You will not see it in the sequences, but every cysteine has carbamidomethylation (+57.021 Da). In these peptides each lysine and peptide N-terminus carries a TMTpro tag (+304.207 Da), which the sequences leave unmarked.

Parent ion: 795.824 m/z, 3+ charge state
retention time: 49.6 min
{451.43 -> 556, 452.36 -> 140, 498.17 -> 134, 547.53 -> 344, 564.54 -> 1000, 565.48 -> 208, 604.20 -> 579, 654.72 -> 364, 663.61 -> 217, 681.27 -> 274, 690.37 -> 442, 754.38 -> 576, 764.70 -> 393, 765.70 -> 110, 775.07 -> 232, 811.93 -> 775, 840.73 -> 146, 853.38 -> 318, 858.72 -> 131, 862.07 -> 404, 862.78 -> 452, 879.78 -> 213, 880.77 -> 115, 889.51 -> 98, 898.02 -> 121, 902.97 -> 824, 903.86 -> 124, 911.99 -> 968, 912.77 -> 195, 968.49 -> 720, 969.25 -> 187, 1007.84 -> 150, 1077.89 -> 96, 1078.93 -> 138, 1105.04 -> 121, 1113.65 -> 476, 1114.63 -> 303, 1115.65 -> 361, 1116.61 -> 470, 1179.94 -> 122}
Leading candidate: QKEVITAQDTVIK - 99%
PTMs: only the fixed ones
Intensity explained: 65%
Backbone bonds with an ion: 9 of 12
Protein's organism: Homo sapiens
Residues whose order the peaks leave open: Q1-E3, V4-I5
Marked peaks:
451.43,y1+
564.54,y2+
663.61,y3+
764.70,y4+
879.78,y5+
1007.84,y6+
1179.94,y8+
498.17,b3++
604.20,b5++
654.72,b6++
690.37,b7++
754.38,b8++
811.93,b9++
862.07,b10++
911.99,b11++
968.49,b12++
681.27,b7-H2O++
547.53,b4++ or y2-NH3+
452.36,y1+ isotope
565.48,y2+ isotope
765.70,y4+ isotope
880.77,y5+ isotope

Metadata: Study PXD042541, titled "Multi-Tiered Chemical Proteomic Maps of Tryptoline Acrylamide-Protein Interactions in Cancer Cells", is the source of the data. The specimen is from Homo sapiens. Conditions of this sample: strain: Ramos; material: cells. Protease for the digest: trypsin. Fragmentation was done with CID. Fragment masses are of low resolution, good to about 0.5 m/z.